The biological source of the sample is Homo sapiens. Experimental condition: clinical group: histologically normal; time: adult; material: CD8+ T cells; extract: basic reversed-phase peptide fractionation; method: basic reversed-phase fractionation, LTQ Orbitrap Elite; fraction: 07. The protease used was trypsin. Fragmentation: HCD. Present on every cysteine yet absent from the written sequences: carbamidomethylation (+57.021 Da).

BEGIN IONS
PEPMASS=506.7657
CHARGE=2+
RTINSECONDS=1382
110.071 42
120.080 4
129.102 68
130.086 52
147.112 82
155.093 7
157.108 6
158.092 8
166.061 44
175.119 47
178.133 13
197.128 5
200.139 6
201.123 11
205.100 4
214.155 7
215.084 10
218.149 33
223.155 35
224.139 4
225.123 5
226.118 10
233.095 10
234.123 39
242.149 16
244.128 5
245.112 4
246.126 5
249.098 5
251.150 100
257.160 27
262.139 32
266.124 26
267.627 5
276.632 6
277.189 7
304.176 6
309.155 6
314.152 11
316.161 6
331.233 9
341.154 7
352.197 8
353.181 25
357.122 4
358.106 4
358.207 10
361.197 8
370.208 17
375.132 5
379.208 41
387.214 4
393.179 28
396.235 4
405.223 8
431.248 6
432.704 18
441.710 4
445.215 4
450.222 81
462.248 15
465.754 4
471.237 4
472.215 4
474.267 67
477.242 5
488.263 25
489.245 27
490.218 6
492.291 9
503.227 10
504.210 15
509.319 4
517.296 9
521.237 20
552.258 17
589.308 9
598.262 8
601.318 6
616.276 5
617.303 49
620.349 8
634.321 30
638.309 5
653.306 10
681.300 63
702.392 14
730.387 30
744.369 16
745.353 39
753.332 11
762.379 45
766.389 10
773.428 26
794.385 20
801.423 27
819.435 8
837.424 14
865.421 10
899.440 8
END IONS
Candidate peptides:
1. LHQLQMDK	firm
PTMs: none; Calculated mass: 1011.5172 Da; Mass error: -0.3 ppm; Intensity explained: 47%; Backbone bonds with an ion: 7 of 7; Protein match: Nesprin-1 (SYNE1, Q8NF91); Residues: 6902-6909; Residues the ladder does not order: none
Marked peaks:
| m/z | ion |
|---|---|
| 251.150 | b2 |
| 147.112 | y1 |
| 450.222 | y7^2 |
| 129.102 | y1-18 |
| 130.086 | y1-17 |
| 762.379 | y6 |
| 110.071 | imm. H |
| 379.208 | b3 |
| 745.353 | y6-17 |
| 223.155 | a2 |
| 262.139 | y2 |
| 634.321 | y5 |
| 393.179 | y3 |
| 266.124 | internal-HQ |
| 521.237 | y4 |
| 370.208 | internal-QLQ |
| 242.149 | internal-QL |
| 744.369 | y6-18 |
| 504.210 | y4-17 |
| 503.227 | y4-18 |
| 492.291 | b4 |
| 899.440 | y7 |
| 361.197 | b3-18 |
| 620.349 | b5 |
| 214.155 | internal-QL-28 |
| 375.132 | internal-QMD |
| 244.128 | y2-18 |
| 441.710 | y7-17^2 |
| 245.112 | y2-17 |